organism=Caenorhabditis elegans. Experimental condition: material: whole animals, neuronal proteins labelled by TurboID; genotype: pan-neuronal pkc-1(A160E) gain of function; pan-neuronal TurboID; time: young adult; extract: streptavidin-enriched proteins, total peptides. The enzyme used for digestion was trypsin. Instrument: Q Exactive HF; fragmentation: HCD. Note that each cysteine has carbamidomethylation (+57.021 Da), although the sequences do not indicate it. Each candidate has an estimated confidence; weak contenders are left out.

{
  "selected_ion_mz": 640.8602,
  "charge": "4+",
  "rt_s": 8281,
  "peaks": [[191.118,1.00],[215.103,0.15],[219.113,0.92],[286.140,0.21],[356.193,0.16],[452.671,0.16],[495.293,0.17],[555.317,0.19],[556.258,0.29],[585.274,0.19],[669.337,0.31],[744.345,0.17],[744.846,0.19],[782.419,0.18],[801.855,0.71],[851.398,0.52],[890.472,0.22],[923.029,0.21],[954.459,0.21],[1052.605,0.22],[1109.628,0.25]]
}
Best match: QITEMLPGILNQLGPESLTHLKK (prob. 60%)
Measured neutral mass: 2559.412 Da
Peak identities: 1052.605 (y(9)); 1109.628 (y(10)); 555.317 (y(10)++); 923.029 (y(17)++); 585.274 (b(5)-H2O)